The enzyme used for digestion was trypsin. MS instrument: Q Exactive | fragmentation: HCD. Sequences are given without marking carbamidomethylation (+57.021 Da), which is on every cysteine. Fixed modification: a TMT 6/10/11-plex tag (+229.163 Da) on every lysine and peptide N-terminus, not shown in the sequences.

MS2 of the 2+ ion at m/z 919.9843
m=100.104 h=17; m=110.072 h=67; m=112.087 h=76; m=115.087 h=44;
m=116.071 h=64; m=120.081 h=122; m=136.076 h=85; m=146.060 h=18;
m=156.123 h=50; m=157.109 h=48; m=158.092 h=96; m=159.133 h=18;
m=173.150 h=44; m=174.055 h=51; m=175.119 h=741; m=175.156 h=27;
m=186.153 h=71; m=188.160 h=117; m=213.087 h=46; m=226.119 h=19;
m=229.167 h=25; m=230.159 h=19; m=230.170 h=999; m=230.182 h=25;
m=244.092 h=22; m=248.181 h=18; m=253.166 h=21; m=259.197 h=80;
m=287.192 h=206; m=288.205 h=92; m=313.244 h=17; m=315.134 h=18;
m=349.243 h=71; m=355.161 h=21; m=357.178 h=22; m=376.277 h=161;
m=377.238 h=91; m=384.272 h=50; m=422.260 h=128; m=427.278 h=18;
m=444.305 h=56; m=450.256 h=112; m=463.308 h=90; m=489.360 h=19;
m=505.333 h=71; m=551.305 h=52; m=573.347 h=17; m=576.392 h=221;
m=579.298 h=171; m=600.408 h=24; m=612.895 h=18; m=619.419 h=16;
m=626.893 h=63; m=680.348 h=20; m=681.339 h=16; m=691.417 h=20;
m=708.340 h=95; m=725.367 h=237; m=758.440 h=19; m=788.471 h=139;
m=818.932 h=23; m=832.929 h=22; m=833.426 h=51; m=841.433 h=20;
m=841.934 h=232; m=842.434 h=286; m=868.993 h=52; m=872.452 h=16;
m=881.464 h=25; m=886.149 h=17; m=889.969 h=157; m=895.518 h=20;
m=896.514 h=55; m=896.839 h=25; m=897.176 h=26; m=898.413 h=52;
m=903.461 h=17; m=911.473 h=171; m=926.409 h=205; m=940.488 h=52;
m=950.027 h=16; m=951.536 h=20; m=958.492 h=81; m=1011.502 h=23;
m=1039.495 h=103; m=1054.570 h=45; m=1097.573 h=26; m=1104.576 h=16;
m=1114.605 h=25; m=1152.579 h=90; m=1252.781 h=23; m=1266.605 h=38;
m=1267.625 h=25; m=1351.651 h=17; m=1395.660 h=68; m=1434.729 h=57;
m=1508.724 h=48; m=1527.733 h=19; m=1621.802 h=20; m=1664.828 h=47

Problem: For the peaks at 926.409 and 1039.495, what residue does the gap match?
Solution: The match is leucine or isoleucine (L/I): gap 113.086, residue mass 113.084.

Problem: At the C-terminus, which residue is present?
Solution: Arginine, symbol R.

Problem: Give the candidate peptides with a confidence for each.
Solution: GYEEW(+31.99)LLNEIRR
Est. probability: 0.90

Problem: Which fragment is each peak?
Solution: y1 at 175.119, y3 at 444.305, y4 at 573.347, b1 at 287.192, b2 at 450.256, b3 at 579.298, b4 at 708.340, b5 at 926.409, b6 at 1039.495, b7 at 1152.579, b9 at 1395.660, b11(2+) at 832.929, y1-H2O at 157.109, y1-NH3 at 158.092, y3-NH3 at 427.278, y8-NH3 at 1114.605, a1 at 259.197, a2 at 422.260, a3 at 551.305, a4 at 680.348, a5 at 898.413, a6 at 1011.502, precursor-NH3(2+) at 911.473, int LNE at 357.178, imm(R-NH3) at 112.087, imm(Y) at 136.076, whole tag at 230.170